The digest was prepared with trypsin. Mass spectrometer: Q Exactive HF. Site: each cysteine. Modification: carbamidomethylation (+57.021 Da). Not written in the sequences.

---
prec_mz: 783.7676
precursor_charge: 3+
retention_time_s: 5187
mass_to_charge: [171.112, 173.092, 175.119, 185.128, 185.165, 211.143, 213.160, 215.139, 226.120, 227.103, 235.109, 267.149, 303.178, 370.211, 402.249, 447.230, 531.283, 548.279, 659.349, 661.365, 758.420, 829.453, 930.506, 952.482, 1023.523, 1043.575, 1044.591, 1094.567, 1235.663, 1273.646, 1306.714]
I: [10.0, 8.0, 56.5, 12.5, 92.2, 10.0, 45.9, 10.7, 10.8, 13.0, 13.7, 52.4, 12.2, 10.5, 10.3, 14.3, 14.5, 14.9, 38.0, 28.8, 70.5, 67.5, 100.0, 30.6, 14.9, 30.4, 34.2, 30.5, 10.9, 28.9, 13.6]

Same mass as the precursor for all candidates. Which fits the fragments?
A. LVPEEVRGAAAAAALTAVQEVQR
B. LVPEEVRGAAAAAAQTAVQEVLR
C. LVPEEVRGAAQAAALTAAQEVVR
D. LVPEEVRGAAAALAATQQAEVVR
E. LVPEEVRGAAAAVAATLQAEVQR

A, peptide LVPEEVRGAAAAAALTAVQEVQR. The b and y ions that match come to 12 for A, 5 for B, 2 for C, 4 for D and 5 for E.

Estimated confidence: 99%
Ions assigned:
- 171.112: internal AV
- 173.092: internal TA
- 175.119: y1
- 185.165: a2
- 213.160: b2
- 215.139: internal LT
- 227.103: internal PE
- 303.178: y2
- 402.249: y3
- 531.283: y4
- 659.349: y5
- 758.420: y6
- 829.453: y7
- 930.506: y8
- 1043.575: y9
- 1235.663: b13
- 1306.714: b14
Another precursor seems to contribute: ALGQVPQPGATATVEGLVLTGGASR (3+, m/z 784.10): b2 185.128, b4 370.211, y5 447.230, y6 548.279, y7 661.365